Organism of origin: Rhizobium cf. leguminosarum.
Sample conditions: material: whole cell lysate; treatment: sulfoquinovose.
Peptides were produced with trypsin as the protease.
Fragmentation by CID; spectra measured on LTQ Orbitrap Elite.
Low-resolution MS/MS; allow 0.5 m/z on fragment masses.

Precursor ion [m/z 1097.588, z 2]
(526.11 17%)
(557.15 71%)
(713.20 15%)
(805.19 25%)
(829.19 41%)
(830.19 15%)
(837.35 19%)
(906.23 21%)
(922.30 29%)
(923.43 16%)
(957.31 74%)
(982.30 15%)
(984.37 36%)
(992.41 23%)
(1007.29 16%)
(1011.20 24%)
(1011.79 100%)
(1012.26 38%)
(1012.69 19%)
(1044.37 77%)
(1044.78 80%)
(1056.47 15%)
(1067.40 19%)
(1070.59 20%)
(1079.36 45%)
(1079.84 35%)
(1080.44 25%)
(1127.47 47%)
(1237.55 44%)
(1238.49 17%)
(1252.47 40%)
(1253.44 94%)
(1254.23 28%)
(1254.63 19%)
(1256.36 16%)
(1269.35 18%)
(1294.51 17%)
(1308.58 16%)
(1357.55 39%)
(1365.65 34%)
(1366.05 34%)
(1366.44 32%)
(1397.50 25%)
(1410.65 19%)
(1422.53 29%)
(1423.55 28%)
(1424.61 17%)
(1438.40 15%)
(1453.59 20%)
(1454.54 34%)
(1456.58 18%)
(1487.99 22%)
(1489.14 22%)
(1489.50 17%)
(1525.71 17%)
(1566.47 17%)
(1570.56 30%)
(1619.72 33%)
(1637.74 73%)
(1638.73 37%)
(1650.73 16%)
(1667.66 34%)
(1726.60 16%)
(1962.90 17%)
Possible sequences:
#1 IIQLGVNVTEGLGAGSQPEVGR (probable, 90%)
Molecular formula: C94H160N28O32; Theoretical neutral mass: 2193.1753 Da; Matched intensity: 39%; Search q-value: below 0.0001; Precursor neutral mass: 2193.161 Da
Peaks accounted for: [(557.15, "y5+"), (829.19, "y8+"), (957.31, "y10+"), (1070.59, "y11+"), (1127.47, "y12+"), (1256.36, "y13+"), (1357.55, "y14+"), (1456.58, "y15+"), (1570.56, "y16+"), (1726.60, "y18+"), (984.37, "y20++"), (837.35, "b8+"), (1067.40, "b10+"), (1237.55, "b12+"), (1294.51, "b13+"), (1365.65, "b14+"), (1422.53, "b15+"), (1637.74, "b17+"), (1962.90, "b20+"), (1619.72, "b17-H2O+"), (830.19, "y8+ iso1"), (1423.55, "b15+ iso1"), (1638.73, "b17+ iso1")]